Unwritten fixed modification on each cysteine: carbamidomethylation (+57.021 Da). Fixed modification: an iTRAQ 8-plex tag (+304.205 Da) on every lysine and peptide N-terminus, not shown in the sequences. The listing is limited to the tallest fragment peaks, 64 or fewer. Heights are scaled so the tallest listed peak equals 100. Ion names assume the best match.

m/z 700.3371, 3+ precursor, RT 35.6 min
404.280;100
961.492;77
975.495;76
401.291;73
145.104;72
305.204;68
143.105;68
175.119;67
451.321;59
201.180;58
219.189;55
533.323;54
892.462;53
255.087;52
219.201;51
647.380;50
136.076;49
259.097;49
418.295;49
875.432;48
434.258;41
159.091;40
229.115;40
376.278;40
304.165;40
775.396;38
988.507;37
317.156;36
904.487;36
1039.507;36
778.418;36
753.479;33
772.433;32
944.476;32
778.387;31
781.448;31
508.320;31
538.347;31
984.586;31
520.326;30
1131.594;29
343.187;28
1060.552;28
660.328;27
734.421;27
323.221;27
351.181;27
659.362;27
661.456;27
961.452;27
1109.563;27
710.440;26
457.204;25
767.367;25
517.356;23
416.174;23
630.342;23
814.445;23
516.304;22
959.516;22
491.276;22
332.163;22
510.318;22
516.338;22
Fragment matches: 175.12 (y1) | 401.29 (y3) | 516.30 (y4) | 778.42 (y6) | 892.46 (y7) | 1039.51 (y8) | 404.28 (b1) | 533.32 (b2) | 961.49 (b6) | 1060.55 (b7) | 875.43 (y7-NH3) | 975.50 (y8-CH4SO) | 630.34 (b3-NH3) | 944.48 (b6-NH3)
Leading candidate: VENQEGVM[Oxidation]NFDDILR
Confidence in the match: confident
Modifications: oxidation on M8 | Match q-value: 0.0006

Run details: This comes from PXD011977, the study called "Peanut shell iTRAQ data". Material from Arachis hypogaea was analysed. Experimental condition: run type: fraction series; material: shell; extract: high-pH reversed-phase peptide fraction; itraq channels: mixed treatment conditions. enzyme=trypsin. Measured on TripleTOF 5600.